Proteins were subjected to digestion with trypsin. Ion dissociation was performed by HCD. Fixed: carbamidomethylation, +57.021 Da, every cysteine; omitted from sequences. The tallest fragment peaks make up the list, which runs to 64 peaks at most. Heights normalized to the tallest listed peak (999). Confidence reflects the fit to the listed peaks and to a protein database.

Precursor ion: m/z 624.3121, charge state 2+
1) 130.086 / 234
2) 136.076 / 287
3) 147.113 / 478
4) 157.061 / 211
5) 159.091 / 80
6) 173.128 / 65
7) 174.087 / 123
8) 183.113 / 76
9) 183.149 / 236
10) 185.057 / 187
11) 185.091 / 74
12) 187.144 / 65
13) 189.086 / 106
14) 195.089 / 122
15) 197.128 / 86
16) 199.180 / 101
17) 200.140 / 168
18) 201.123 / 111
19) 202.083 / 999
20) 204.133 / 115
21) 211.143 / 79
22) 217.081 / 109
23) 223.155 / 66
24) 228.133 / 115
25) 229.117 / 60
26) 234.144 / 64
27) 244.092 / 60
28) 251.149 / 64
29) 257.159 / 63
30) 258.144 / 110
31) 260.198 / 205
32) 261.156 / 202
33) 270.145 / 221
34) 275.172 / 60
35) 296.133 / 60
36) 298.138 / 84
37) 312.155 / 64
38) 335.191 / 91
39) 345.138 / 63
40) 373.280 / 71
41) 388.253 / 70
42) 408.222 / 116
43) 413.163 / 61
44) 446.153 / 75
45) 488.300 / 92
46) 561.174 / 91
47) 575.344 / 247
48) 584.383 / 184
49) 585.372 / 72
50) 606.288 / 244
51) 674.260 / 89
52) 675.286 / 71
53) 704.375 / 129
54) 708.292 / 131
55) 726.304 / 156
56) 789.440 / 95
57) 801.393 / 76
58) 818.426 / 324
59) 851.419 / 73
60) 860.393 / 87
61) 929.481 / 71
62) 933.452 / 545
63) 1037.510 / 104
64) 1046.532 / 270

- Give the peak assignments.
  - 147.113: y1
- 260.198: y2
- 373.280: y3
- 488.300: y4
- 575.344: y5
- 704.375: y6
- 818.426: y7
- 933.452: y8
- 1046.532: y9
- 202.083: b2
- 130.086: y1-NH3
- 801.393: y7-NH3
- 185.057: b2-NH3
- 298.138: b3-NH3
- 413.163: b4-NH3
- 174.087: a2
- 189.086: internal ES-CO
- 200.140: internal NL-CO
- 201.123: internal LD-CO
- 217.081: internal ES
- 228.133: internal NL
- 229.117: internal LD
- 244.092: internal NE
- 446.153: internal DNES

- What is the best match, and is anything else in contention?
  SNLDNESDILK, probability 99%

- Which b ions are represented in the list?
  b2.